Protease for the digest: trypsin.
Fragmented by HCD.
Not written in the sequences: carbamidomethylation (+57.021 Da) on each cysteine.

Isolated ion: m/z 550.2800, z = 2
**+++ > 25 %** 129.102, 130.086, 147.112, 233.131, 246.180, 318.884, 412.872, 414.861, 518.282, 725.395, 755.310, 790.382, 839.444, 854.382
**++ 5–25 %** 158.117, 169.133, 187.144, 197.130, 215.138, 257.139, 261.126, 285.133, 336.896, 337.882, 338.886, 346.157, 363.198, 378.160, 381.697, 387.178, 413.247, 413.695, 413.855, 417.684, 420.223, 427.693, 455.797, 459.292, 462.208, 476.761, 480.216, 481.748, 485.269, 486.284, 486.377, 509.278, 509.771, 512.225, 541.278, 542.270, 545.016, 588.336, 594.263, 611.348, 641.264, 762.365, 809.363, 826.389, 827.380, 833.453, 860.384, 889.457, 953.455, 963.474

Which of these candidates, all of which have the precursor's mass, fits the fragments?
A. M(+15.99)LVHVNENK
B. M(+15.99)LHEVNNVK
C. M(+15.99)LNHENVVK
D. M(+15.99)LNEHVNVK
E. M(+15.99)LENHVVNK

C: M(+15.99)LNHENVVK. Matched b and y ions stand at 6 for A, 9 for B, 17 for C, 13 for D and 8 for E.

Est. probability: 99%
What each peak is: 129.102 y1-H2O | 130.086 y1-NH3 | 147.112 y1 | 197.130 b2-CH4SO | 233.131 a2 | 246.180 y2 | 261.126 b2 | 363.198 y6^2 | 378.160 b6^2 | 420.223 y7^2 | 427.693 b7^2 | 459.292 y4 | 476.761 y8^2 | 480.216 internal-HENV | 512.225 b4 | 518.282 prec-CH4SO^2 | 541.278 prec-H2O^2 | 588.336 y5 | 641.264 b5 | 725.395 y6 | 755.310 b6 | 790.382 b7-CH4SO | 826.389 a7 | 839.444 y7 | 854.382 b7 | 889.457 b8-CH4SO | 953.455 b8